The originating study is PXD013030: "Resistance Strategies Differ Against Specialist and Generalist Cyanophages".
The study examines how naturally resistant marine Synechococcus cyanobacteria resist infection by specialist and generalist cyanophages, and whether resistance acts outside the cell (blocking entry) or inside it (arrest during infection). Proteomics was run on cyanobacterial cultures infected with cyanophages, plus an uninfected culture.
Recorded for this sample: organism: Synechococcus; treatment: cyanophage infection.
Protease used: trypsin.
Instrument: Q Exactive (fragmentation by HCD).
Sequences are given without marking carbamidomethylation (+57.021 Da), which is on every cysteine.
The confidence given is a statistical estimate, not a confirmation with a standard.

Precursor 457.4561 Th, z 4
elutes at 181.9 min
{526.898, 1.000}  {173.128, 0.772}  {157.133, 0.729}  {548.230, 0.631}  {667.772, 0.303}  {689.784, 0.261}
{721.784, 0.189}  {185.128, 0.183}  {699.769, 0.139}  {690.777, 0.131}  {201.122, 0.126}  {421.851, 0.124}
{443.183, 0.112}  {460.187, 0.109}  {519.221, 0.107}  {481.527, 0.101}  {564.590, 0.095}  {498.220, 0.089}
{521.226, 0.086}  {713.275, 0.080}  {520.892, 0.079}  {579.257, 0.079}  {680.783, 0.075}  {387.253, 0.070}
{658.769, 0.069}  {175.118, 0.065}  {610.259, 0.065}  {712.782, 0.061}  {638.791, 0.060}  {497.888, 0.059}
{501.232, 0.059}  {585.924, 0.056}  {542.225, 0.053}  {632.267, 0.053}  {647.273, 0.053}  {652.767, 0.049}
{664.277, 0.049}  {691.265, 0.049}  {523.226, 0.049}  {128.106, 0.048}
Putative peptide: unknown
Neutral mass: 1825.795 Da